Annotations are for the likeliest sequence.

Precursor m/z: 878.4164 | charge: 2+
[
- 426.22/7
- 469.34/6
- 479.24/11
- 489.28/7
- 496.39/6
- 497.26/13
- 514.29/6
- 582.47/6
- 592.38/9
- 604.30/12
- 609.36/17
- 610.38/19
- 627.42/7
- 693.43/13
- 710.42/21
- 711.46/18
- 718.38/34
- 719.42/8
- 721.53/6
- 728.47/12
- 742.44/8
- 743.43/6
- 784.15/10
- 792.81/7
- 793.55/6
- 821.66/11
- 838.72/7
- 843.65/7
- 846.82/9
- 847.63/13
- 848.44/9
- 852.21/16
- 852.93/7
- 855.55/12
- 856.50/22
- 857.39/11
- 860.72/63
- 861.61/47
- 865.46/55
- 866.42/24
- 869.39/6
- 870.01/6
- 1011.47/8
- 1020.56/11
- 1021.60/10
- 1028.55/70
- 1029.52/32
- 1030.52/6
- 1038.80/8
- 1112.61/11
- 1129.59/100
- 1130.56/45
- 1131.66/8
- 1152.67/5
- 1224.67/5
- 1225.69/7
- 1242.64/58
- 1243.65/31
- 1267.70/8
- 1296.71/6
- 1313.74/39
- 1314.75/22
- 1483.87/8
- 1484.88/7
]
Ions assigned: 1129.59 y9, 1028.55 y8, 1242.64 y10, 865.46 y7, 1130.56 y9 13C, 1313.74 y11, 718.38 y6, 1029.52 y8 13C, 1243.65 y10 13C, 866.42 y7 13C, 1314.75 y11 13C, 710.42 b8-H2O, 610.38 b7-NH3, 609.36 b7-H2O, 497.26 b6-NH3, 728.47 b8, 604.30 y5, 821.66 y15²⁺, 1020.56 b10-H2O, 1112.61 y9-NH3, 784.15 y14-H2O²⁺, 1483.87 y13, 1011.47 y8-NH3, 719.42 y6 13C, 742.44 y13²⁺, 1267.70 b12, 489.28 y4, 627.42 b7, 1225.69 y10-NH3, 1484.88 y13 13C, 426.22 b5-NH3, 869.39 precursor-H2O²⁺, 514.29 b6, 1296.71 y11-NH3, 496.39 b6-H2O, 1152.67 b11, 1224.67 y10-H2O
Sequence: NGTGLALTYFNDNNNK
Reliability: 99%
Calculated mass: 1754.8224 Da
Precursor error: -2.4 ppm
Intensity explained: 69%
Bonds covered: 10 of 15
Protein: Uncharacterized protein (SAMN02745229_00017, A0A1M5PKH6)
Organism: Butyrivibrio fibrisolvens

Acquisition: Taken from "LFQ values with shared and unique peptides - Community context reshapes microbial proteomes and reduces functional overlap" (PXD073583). The sample: medium: YCFA medium. Proteolysis: trypsin. Fragmentation method: CID. Fragment m/z values are accurate only to about 0.5.